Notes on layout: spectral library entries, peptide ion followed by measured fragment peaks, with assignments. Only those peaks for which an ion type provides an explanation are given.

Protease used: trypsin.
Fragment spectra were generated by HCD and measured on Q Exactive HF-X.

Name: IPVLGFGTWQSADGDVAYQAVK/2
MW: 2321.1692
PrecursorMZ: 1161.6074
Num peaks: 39
129.104 128 y1-18
136.078 136 immonium Y
147.115 231 y1
169.136 206 int. PV-28
183.152 188 a2
197.131 359 int. PV
211.147 430 b2
246.185 159 y2
310.216 999 b3
317.222 347 y3
367.239 273 int. PVLG
395.307 241 a4
423.303 354 b4
445.284 293 y4
480.326 215 b5
514.308 326 int. PVLGF
571.333 137 int. PVLGFG
599.399 234 a6
608.352 340 y5
627.394 289 b6
679.386 385 y6
684.420 126 b7
767.462 148 b8-18
778.454 288 y7
785.474 146 b8
950.502 511 y9
971.542 175 b9
1065.533 367 y10
1099.614 201 b10
1105.065 427 y21^2+
1136.567 242 y11
1152.593 463 prec-18^2+
1223.607 715 y12
1334.634 249 y13-17
1351.667 258 y13
1537.754 342 y14
1695.823 387 y16
1842.874 134 y17
1899.919 209 y18
ID confidence: 99%

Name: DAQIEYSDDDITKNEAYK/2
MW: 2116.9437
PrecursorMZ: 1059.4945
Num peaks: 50
101.073 446 immonium Q
129.104 78 y1-18
130.088 57 y1-17
136.077 53 immonium Y
147.115 126 y1
159.079 91 a2
187.074 225 b2
200.105 60 int. AQ
214.158 38 int. QI-28
242.153 35 int. QI
243.137 52 int. IE
297.124 54 b3-18
310.180 202 y2
315.134 999 b3
371.197 54 int. QIE
381.218 129 y3
400.225 64 a4
428.219 340 b4
510.262 56 y4
529.269 35 a5
539.254 36 b5-18
540.235 53 b5-17
557.264 290 b5
624.306 147 y5
720.329 113 b6
752.403 104 y6
781.365 86 y13^2+
807.358 31 b7
845.886 98 y14^2+
846.387 125 y14^2+ isotope
853.451 155 y7
902.429 140 y15^2+
957.952 77 y16-17^2+
966.538 91 y8
1001.979 51 y17^2+
1002.479 92 y17^2+ isotope
1050.488 63 prec-18^2+
1050.986 142 prec-17^2+
1081.567 86 y9
1152.451 34 b10
1196.595 112 y10
1311.624 115 y11
1381.627 43 y12-17
1398.655 292 y12
1544.700 37 y13-17
1561.723 264 y13
1672.756 42 y14-18
1673.754 47 y14-18 isotope
1690.764 177 y14
1803.863 49 y15
ID confidence: 99%